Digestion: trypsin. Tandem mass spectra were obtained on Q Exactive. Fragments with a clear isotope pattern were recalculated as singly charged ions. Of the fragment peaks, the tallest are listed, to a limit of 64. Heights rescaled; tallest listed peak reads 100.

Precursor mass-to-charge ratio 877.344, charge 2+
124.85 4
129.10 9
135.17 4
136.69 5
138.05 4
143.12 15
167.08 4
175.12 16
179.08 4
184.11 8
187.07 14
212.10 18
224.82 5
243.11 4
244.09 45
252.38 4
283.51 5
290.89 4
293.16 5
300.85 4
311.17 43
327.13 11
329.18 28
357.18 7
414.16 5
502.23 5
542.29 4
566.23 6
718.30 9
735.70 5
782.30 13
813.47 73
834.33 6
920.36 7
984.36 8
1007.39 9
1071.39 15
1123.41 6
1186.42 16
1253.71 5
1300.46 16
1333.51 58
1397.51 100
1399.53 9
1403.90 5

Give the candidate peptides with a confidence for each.
ADGIPNDSSDSEM[Oxidation]EDR (99%)

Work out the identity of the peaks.
1397.51 -> y12, 1333.51 -> y12-CH4SO, 244.09 -> b3, 329.18 -> a4, 175.12 -> y1, 1300.46 -> y11, 1186.42 -> y10, 1071.39 -> y9, 187.07 -> b2, 782.30 -> y6, 327.13 -> internal-PND, 1007.39 -> y9-CH4SO, 718.30 -> y6-CH4SO, 984.36 -> y8, 357.18 -> b4, 920.36 -> y8-CH4SO, 566.23 -> y4, 414.16 -> internal-PNDS, 502.23 -> y4-CH4SO

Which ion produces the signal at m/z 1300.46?
The ion y11 gives the peak at m/z 1300.46; it corresponds to the last 11 residues (NDSSDSEMEDR), charge 1+.

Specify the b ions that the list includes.
b2, b3 and b4.

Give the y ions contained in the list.
y1, y4, y6, y8, y9, y10, y11 and y12.

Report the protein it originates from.
3'-5' RNA helicase YTHDC2 (Ythdc2, B2RR83, Mus musculus), residues 1097 to 1112.